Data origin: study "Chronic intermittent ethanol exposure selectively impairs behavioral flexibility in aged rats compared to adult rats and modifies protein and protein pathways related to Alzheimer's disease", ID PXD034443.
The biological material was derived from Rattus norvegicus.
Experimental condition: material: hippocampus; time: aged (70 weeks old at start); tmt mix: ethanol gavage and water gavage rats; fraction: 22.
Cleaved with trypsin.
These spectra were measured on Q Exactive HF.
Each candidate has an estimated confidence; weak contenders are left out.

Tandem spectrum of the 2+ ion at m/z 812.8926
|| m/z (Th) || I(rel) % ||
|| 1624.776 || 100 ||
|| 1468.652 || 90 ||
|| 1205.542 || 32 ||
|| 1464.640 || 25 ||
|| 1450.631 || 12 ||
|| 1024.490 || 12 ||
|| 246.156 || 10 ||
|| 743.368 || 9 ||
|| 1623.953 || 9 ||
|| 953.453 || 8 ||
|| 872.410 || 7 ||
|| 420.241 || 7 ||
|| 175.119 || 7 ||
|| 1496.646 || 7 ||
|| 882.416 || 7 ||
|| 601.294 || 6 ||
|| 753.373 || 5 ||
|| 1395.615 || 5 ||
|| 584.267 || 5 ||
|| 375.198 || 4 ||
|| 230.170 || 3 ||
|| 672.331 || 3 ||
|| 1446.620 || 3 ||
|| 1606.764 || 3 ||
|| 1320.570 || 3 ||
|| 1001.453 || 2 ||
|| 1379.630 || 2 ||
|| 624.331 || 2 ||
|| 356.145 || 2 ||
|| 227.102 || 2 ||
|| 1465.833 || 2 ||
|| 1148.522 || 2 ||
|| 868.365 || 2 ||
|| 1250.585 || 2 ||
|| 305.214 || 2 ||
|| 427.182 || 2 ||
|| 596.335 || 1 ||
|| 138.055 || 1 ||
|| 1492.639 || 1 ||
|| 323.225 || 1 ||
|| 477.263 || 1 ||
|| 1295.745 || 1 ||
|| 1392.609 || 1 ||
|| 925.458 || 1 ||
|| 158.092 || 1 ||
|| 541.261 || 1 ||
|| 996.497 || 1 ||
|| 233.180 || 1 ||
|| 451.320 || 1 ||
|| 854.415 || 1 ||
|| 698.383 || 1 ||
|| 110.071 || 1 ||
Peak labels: 175.12 = y1 +R, 246.16 = y2 +A, 375.20 = y3 +E, 601.29 = y5 +PE, 672.33 = y6 +A, 743.37 = y7 +A, 872.41 = y8 +E, 1001.45 = y9 +E, 1148.52 = y10 +F, 1205.54 = y11 +G, 420.24 = b1 +(+304.21)-D, 477.26 = b2 +G, 624.33 = b3 +F, 753.37 = b4 +E, 882.42 = b5 +E, 953.45 = b6 +A, 1024.49 = b7 +A, 1250.59 = b9 +PE, 1379.63 = b10 +E, 158.09 = y1-NH3, 584.27 = y5-NH3, 596.34 = a3, 854.42 = a5, 925.46 = a6, 996.50 = a7, 1624.78 = precursor, 356.15 = PEE internal, 427.18 = APEE internal, 305.21 = whole tag
Assignment: (+304.21)-DGFEEAAPEEAR (99%)
Modified residues: a TMTpro tag on the N-terminus; Monoisotopic mass: 1623.7701 Da; Mass error: +0.3 ppm; Taxon: Rattus norvegicus; Precursor neutral mass: 1623.771 Da